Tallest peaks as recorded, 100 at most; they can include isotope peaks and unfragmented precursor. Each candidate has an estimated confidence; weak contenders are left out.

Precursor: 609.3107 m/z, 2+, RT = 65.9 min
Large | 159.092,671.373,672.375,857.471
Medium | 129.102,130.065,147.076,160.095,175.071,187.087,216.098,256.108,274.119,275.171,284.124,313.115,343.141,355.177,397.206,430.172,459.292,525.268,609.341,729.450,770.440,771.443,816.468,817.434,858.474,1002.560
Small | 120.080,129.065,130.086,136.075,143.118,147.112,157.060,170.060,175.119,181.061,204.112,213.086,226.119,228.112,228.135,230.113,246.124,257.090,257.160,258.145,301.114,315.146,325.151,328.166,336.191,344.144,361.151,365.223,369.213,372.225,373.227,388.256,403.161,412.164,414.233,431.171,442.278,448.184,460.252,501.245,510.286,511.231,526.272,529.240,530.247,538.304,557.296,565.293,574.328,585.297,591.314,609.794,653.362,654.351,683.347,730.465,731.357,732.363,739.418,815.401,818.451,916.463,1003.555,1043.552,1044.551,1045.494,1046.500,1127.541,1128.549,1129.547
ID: SSWSVPDALQK - near certain
Molecular formula: C54H84N14O18; Precursor mass error: -1.6 ppm; Cleavages seen: 8 of 10; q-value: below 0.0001; Protein match: Stromal interaction molecule 2 (STIM2, Q9P246); Measured neutral mass: 1216.607 Da; Stretches of unproven order: P6-D7
Peaks accounted for: y1-18 at 129.102; y1-17 at 130.086; a2 at 147.076; y1 at 147.112; b2-18 at 157.060; immonium W at 159.092; immonium W iso1 at 160.095; b2 at 175.071; int PD at 213.086; int SW-28 at 246.124; int SW-18 at 256.108; y2-18 at 257.160; y2-17 at 258.145; int SW at 274.119; y2 at 275.171; int PDA at 284.124; y6(2+) at 336.191; b3-18 at 343.141; b3-18 iso1 at 344.144; b3 at 361.151; y3 at 388.256; int PDAL at 397.206; b4-18 at 430.172; b4-18 iso1 at 431.171; b4 at 448.184; y4 at 459.292; int PDALQ at 525.268; int PDALQ iso1 at 526.272; b5-18 at 529.240; b5-18 iso1 at 530.247; y5-17 at 557.296; y6-18 at 653.362; y6-17 at 654.351; y6 at 671.373; y6 iso1 at 672.375; y7 at 770.440; y7 iso1 at 771.443; y8 at 857.471; y8 iso1 at 858.474; y9 at 1043.552; y9 iso1 at 1044.551

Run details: Biological source: Homo sapiens. RPE pellets freeze/thawed, differential centrifugation to organelle-enriched fraction; surfactant cocktail extraction, precipitation, on-pellet tryptic digestion; nano-LC (65 cm C18, 180 min) Orbitrap Fusion Lumos DDA, HCD, 240k MS1 (IonStar label-free). Proteins were cut into peptides with trypsin. Acquisition was done on Orbitrap Fusion Lumos.